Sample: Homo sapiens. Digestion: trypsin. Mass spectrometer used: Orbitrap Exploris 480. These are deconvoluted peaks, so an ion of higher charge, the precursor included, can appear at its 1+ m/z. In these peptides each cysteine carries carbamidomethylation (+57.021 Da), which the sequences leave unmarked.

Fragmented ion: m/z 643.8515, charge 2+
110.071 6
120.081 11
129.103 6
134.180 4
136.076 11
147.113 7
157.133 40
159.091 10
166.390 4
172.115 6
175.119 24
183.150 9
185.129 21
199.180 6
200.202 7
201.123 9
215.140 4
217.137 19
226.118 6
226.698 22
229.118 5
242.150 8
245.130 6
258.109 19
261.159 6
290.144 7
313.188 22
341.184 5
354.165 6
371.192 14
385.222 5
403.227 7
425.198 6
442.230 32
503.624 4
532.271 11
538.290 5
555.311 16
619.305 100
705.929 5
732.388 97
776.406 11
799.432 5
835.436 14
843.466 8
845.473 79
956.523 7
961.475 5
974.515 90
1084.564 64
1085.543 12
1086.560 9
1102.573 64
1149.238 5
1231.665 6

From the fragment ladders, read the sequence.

Taking the precursor at m/z 643.8515 with its charge of 2+, we get a neutral mass of 1285.688 Da.

From the C-terminus, the y series, with water plus one proton (19.018) as its origin:
y1 175.119: +156.101 = R
y2 290.144: +115.025 = D
y3 403.227: +113.083 = L/I
y4 532.271: +129.044 = E
y5 619.305: +87.034 = S
y6 732.388: +113.083 = L/I
y7 845.473: +113.085 = L/I
y8 974.515: +129.042 = E
y9 1102.573: +128.058 = Q
Whole peptide (MH+) minus the last y ion: 184.12 = a gap consistent with A + L/I

From the N-terminus, the b series, with one proton (1.007) as its origin:
b2 185.129: +184.122 = a gap consistent with A + L/I
b3 313.188: +128.059 = Q
b4 442.230: +129.042 = E
b5 555.311: +113.081 = L/I

Partial sequence: (184.122 Da)QELLSELDR. L = Leu or Ile.

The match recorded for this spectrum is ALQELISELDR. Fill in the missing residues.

184.122 = AL (calculated 184.121)
Whole peptide: calculated 1285.688 Da, measured 1285.688.

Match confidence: almost certain, 99%
Peak identities: a2 (157.133), y1 (175.119), b2 (185.129), IS internal (201.123), LD internal (229.118), LQ internal (242.150), QE internal (258.109), y2 (290.144), b3 (313.188), LQE internal (371.192), y3-H2O (385.222), y3 (403.227), b4-NH3 (425.198), b4 (442.230), y4 (532.271), b5-NH3 (538.290), b5 (555.311), y5 (619.305), y6 (732.388), y7 (845.473), y8 (974.515), y9-H2O (1084.564), y9-NH3 (1085.543), y9 (1102.573)